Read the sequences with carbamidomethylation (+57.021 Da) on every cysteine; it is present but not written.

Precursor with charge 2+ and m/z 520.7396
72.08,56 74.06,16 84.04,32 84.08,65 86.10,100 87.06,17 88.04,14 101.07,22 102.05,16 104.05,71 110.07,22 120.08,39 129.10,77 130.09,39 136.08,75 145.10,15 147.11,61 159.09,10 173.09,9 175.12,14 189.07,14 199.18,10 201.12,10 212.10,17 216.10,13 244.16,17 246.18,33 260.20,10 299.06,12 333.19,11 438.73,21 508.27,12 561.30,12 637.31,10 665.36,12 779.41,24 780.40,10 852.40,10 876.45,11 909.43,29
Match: MGSQEFDVK
Estimated confidence: 99%
Elemental formula: C44H69N11O16S
Calculated mass: 1039.4644 Da
Share of listed intensity explained: 56%
Backbone bonds with an ion: 6 of 8
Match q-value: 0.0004
Observed mass: 1039.465 Da
Residues the ladder does not order: S3-Q4, F6-D7
Annotated peaks: 72.08: imm(V) | 84.04: imm(E-H2O) | 84.08: imm(K-NH3) | 88.04: imm(D) | 101.07: imm(Q) | 102.05: imm(E) | 104.05: imm(M) | 120.08: imm(F) | 129.10: y_1-H2O | 130.09: y_1-NH3 | 147.11: y_1 | 189.07: b_2 | 246.18: y_2 | 508.27: y_4 | 637.31: y_5 | 852.40: y_7 | 909.43: y_8

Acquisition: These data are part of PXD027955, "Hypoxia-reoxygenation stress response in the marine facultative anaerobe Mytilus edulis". Source organism: Mytilus edulis. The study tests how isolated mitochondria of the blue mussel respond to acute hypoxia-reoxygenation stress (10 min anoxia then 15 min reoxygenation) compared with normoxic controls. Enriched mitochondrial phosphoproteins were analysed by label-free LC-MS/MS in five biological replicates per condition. Experimental condition: material: digestive gland mitochondria; extract: phosphoprotein enrichment; treatment: normoxic control. Digested with trypsin. Which instrument? Q Exactive.